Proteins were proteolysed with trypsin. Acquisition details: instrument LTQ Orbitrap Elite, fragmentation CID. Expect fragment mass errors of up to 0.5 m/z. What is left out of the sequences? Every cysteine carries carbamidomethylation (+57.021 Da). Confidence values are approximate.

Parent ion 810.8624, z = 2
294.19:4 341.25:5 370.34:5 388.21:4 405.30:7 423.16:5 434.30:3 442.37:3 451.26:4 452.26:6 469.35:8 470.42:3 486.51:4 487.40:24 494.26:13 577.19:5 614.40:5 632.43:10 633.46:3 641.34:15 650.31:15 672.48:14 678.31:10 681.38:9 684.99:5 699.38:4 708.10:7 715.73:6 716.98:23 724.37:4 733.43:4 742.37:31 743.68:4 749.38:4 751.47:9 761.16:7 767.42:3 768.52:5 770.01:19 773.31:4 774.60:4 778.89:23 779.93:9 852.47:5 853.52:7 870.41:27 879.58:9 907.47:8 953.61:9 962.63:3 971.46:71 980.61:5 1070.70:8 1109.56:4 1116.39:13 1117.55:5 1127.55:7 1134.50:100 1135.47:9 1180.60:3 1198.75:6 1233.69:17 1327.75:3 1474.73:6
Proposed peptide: TSAQVYTQTM[Oxidation]AEM[Oxidation]K
Chance of being right: 90%
Chemical formula: C66H109N17O26S2; Monoisotopic mass: 1619.7171 Da
Annotation:
| m/z | ion |
|---|---|
| 294.19 | y2+ |
| 423.16 | y3+ |
| 494.26 | y4+ |
| 641.34 | y5+ |
| 742.37 | y6+ |
| 870.41 | y7+ |
| 971.46 | y8+ |
| 1134.50 | y9+ |
| 1233.69 | y10+ |
| 681.38 | y11++ |
| 716.98 | y12++ |
| 388.21 | b4+ |
| 487.40 | b5+ |
| 650.31 | b6+ |
| 751.47 | b7+ |
| 879.58 | b8+ |
| 980.61 | b9+ |
| 1127.55 | b10+ |
| 1327.75 | b12+ |
| 1474.73 | b13+ |
| 405.30 | y3-H2O+ |
| 724.37 | y6-H2O+ |
| 852.47 | y7-H2O+ |
| 672.48 | y11-H2O++ |
| 370.34 | b4-H2O+ |
| 469.35 | b5-H2O+ |
| 632.43 | b6-H2O+ |
| 733.43 | b7-H2O+ |
| 962.63 | b9-H2O+ |
| 1109.56 | b10-H2O+ |
| 1180.60 | b11-H2O+ |
| 1135.47 | y9+ M+1 |